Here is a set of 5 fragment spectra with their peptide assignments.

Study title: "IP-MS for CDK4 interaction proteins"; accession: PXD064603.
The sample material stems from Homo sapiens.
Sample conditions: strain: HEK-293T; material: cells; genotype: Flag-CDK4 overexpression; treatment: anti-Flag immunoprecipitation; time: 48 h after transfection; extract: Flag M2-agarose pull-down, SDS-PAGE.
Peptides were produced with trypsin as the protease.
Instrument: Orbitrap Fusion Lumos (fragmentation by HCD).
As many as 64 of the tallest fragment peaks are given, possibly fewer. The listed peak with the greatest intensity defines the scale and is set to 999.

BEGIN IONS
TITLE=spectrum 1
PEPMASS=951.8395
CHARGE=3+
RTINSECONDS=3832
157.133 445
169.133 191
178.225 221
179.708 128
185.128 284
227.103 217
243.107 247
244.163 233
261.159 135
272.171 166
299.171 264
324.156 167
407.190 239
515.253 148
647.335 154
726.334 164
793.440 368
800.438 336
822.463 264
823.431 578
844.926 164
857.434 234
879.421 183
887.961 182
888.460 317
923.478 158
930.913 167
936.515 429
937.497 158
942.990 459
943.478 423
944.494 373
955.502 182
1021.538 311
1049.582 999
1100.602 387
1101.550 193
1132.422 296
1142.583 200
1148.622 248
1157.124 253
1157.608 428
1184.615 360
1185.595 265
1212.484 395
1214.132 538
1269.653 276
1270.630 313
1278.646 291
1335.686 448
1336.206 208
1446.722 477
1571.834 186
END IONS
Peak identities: 793.440 = y(7), 1021.538 = y(9), 1184.615 = y(10), 1446.722 = y(12), 887.961 = y(15)²⁺, 944.494 = y(16)²⁺, 1049.582 = y(18)²⁺, 1157.124 = y(20)²⁺, 1214.132 = y(21)²⁺, 185.128 = b(2), 299.171 = b(3), 1269.653 = y(22)-NH3²⁺, 1148.622 = b(11)-H2O, 157.133 = a(2), 888.460 = y(15)²⁺ iso1
Call: ALNQNNTPLLSLKDFYDIYEVAALK
Posterior probability: 0.90

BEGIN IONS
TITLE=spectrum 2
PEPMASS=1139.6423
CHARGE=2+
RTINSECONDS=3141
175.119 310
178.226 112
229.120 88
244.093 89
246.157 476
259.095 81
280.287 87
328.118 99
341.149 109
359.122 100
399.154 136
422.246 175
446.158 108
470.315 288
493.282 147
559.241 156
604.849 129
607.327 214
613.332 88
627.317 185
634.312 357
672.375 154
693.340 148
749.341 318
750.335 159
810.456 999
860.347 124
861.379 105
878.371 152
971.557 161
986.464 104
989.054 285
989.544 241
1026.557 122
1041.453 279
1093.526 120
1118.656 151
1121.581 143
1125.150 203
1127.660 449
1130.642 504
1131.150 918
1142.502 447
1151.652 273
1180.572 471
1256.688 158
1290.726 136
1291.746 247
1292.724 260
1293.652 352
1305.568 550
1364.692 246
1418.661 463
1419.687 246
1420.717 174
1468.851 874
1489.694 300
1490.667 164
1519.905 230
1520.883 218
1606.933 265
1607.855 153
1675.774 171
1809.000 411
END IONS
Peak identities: 175.119 = y(1), 246.157 = y(2), 672.375 = y(6), 971.557 = y(9), 1127.660 = y(11), 1256.688 = y(12), 1468.851 = y(14), 1809.000 = y(17), 1026.557 = y(19)²⁺, 470.315 = b(4), 810.456 = b(7), 1151.652 = b(10), 604.849 = b(11)²⁺, 1519.905 = b(14), 1606.933 = b(15), 1290.726 = b(12)-NH3, 1130.642 = p-H2O²⁺, 1131.150 = p-NH3²⁺, 244.093 = int(QD), 341.149 = int(PQD)
Call: LLSRPQDVLEGVVLSPSLEAR
Posterior probability: 0.99

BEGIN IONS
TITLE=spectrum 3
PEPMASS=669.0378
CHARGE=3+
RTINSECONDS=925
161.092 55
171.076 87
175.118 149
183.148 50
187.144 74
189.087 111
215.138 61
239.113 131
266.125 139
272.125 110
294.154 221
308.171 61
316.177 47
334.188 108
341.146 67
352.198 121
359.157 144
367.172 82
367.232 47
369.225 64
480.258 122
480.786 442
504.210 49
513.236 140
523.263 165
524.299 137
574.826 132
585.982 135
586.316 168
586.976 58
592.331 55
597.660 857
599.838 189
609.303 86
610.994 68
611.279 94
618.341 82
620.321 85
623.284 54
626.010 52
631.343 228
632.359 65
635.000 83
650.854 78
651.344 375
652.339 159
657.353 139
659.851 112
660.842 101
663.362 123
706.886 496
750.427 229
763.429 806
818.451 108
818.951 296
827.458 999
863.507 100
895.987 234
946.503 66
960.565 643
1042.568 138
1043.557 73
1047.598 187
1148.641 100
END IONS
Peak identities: 175.118 = y(1), 1042.568 = y(10), 599.838 = y(11)²⁺, 657.353 = y(12)²⁺, 706.886 = y(13)²⁺, 763.429 = y(14)²⁺, 827.458 = y(15)²⁺, 895.987 = y(16)²⁺, 597.660 = y(16)³⁺, 946.503 = y(17)²⁺, 631.343 = y(17)³⁺, 215.138 = b(2), 352.198 = b(3), 480.258 = b(4), 818.451 = y(15)-H2O²⁺, 818.951 = y(15)-NH3²⁺, 334.188 = b(3)-H2O, 1043.557 = b(9)-NH3, 187.144 = a(2), 663.362 = p-NH3³⁺, 367.172 = int(THQ)
Call: ITHQIVDRPGQQTSVIGR
Posterior probability: 0.99

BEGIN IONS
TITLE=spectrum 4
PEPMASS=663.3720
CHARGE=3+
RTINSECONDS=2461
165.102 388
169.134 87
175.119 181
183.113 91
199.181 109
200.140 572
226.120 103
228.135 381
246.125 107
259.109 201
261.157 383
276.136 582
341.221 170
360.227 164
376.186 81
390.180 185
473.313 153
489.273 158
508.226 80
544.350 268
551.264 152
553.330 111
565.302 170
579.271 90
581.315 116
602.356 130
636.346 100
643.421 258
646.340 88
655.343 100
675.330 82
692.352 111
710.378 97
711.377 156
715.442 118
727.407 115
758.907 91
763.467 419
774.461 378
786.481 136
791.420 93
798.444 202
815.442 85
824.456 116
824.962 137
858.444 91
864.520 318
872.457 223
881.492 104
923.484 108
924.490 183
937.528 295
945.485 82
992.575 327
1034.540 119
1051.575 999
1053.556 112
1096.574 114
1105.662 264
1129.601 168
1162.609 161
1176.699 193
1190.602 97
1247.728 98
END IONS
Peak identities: 175.119 = y(1), 553.330 = y(5), 763.467 = y(7), 864.520 = y(8), 992.575 = y(9), 1105.662 = y(10), 1176.699 = y(11), 1247.728 = y(12), 824.456 = y(16)²⁺, 937.528 = y(18)²⁺, 228.135 = b(2), 341.221 = b(3), 758.907 = y(15)-NH3²⁺, 815.442 = y(16)-H2O²⁺, 200.140 = a(2), 824.962 = y(16)²⁺ iso1
Call: NLINATNAALQTPLHVAAR
Posterior probability: 0.99

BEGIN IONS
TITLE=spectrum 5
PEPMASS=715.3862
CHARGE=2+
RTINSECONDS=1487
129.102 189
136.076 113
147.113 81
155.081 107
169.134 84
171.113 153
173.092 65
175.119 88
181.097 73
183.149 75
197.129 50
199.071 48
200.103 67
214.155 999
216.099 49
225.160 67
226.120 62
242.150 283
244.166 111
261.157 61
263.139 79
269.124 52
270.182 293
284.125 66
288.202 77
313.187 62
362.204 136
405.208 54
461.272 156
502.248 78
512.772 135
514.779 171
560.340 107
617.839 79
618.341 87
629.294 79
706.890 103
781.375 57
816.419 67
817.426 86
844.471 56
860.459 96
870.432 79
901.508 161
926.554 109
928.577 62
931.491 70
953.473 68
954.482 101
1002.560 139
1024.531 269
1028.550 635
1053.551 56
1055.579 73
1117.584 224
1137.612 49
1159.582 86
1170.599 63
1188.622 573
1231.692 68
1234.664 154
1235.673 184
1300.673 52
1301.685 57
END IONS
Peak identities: 175.119 = y(1), 860.459 = y(8), 931.491 = y(9), 1028.550 = y(10), 514.779 = y(10)²⁺, 1159.582 = y(11), 171.113 = b(2), 270.182 = b(3)
Call: VAVMPAGSQQVSVR isolated at M+1
Posterior probability: 0.90